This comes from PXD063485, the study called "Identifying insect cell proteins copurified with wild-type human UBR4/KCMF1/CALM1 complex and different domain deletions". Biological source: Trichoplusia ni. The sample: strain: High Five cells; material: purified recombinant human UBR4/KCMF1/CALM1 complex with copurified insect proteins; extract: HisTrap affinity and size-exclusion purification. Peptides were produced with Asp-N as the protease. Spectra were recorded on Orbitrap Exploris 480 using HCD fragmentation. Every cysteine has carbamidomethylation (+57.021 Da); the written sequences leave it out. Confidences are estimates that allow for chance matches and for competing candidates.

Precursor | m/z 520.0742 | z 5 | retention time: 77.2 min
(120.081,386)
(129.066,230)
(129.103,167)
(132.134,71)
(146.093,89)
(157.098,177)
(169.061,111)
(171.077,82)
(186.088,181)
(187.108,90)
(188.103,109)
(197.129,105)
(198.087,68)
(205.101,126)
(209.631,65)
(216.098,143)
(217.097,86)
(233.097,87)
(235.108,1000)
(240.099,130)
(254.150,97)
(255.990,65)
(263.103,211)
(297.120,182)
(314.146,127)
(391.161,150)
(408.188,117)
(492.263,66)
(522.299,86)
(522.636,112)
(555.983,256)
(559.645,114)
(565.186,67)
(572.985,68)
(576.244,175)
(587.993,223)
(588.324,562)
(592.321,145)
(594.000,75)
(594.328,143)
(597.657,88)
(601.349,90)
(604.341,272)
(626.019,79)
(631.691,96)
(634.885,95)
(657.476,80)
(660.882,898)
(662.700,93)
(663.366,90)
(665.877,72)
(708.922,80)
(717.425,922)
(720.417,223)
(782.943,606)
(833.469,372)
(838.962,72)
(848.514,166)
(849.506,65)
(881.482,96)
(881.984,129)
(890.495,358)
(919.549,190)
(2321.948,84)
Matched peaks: 120.081 (imm(F)) | 186.088 (internal QG) | 188.103 (internal NT-CO) | 198.087 (internal NT-H2O) | 205.101 (internal TM-CO) | 216.098 (internal NT) | 233.097 (internal TM) | 235.108 (a2) | 263.103 (b2) | 314.146 (internal QQG) | 391.161 (b3) | 522.299 (y13 3+) | 522.636 (y13 3+ isotope) | 555.983 (y14 3+) | 576.244 (b5) | 592.321 (y5) | 594.000 (y15 3+) | 604.341 (y10 2+) | 631.691 (y16 3+) | 660.882 (y11 2+) | 717.425 (y12 2+) | 720.417 (y6) | 782.943 (y13 2+) | 833.469 (y14 2+) | 848.514 (y7) | 881.482 (y15-H2O 2+) | 881.984 (y15-NH3 2+) | 890.495 (y15 2+) | 919.549 (y8)
Leading candidate: DFQQGQINTMLLCKAKKARAQF
Assignment confidence: 99%
Share of listed intensity explained: 65% | Protein match: Methyl-CpG-binding domain protein 3 isoform X1 (LOC113503588, A0A7E5WKY0) | Position in protein: 70-91 | Protein's organism: Trichoplusia ni | Residues whose order the peaks leave open: D1-F2, Q4-G5, C13-K14, A18-F22